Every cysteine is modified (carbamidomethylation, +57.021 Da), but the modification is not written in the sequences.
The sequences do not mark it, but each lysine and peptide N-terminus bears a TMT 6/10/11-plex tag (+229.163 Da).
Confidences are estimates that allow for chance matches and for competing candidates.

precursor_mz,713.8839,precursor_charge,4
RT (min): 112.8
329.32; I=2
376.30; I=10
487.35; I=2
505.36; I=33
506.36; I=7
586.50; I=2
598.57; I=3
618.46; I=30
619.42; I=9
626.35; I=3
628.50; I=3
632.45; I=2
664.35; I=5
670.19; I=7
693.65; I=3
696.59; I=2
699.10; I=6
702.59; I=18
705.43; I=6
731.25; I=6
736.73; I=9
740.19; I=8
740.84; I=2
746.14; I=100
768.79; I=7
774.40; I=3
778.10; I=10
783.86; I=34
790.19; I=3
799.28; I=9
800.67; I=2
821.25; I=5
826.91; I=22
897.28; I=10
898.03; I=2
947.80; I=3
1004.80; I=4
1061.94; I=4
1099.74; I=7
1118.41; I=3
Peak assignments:
376.30,y1
487.35,y2-H2O
505.36,y2
506.36,y2+i
618.46,y3
619.42,y3+i
746.14,b18(3+)
783.86,b19(3+) or y19(3+)
799.28,b12(2+)
897.28,b14(2+)
Sequence: LCQHFEAVHSGTPVTNNLLEK
Confidence in the match: probable, 90%
Lower-ranked matches: none
Modifications: only the fixed ones | Theoretical neutral mass: 2851.5056 Da | Precursor mass error: +0.3 ppm | Backbone bonds with an ion: 5 of 20 | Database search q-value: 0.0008 | Source protein: Sperm acrosome-associated protein 9 (SPACA9, Q96E40) | Location: 79-99 | Taxon: Homo sapiens | Observed mass: 2851.506 Da

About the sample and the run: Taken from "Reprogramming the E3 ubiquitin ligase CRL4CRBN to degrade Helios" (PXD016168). The sample under study is from Homo sapiens. The sample: run type: fraction series; strain: Jurkat; material: cells; health: T-cell acute lymphoblastic leukemia cell line; time: 4 hours; tmt channels: vehicle (DMSO) x3, ALV1 1 µM, ALV2 1 µM; fraction: 21. The peptides result from digestion with trypsin. The spectra come from Orbitrap Fusion Lumos, and fragmentation was by CID. Fragment masses are of low resolution, good to about 0.5 m/z.